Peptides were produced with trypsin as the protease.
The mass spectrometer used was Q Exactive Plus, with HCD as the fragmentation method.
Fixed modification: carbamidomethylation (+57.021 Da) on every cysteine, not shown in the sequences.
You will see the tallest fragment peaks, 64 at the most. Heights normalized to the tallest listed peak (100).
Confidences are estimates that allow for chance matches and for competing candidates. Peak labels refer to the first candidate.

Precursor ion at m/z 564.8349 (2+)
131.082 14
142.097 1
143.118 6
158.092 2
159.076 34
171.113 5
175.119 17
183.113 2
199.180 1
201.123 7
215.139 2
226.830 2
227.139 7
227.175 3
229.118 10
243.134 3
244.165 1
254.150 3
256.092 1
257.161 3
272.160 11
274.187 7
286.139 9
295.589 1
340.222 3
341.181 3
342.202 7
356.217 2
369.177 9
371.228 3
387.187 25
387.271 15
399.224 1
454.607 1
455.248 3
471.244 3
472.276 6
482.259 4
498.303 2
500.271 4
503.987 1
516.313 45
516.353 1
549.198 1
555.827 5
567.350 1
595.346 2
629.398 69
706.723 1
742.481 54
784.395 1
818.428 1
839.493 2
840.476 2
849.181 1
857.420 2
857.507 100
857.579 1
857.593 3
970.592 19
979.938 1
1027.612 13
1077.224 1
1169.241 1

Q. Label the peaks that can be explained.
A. a2 131.082; int GL-CO 143.118; y1-NH3 158.092; b2 159.076; int GL 171.113; y1 175.119; int LL-CO 199.180; int LD-CO 201.123; int LE-CO 215.139; int LL 227.175; int LD 229.118; int LE 243.134; a3 244.165; b3-H2O 254.150; y2-NH3 257.161; b3 272.160; y2 274.187; int GLD 286.139; int LDL 342.202; int LLE 356.217; b4-H2O 369.177; b4 387.187; y3 387.271; int GLDL 399.224; int DLLE 471.244; a5 472.276; b5-H2O 482.259; y4-H2O 498.303; b5 500.271; y4 516.313; precursor-H2O++ 555.827; b6-H2O 595.346; y5 629.398; y6 742.481; y7-H2O 839.493; y7-NH3 840.476; y7 857.507; y8 970.592; y9 1027.612

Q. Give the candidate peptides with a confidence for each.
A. {"TGLDLLEIVR": "very strong"}

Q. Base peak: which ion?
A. The peak at m/z 857.507 comes from y7, that is, the last 7 residues (DLLEIVR), charge 1+.

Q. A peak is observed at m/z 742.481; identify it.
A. Ion y6 is the peak at m/z 742.481: the last 6 residues (LLEIVR), charge 1+.

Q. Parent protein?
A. 2',3'-cyclic-nucleotide 3'-phosphodiesterase (CNP, A0A4X1U7M1), residues 344 to 353 (not unique: other genes encoding it, 4).

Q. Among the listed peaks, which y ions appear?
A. y1, y2, y3, y4, y5, y6, y7, y8 and y9.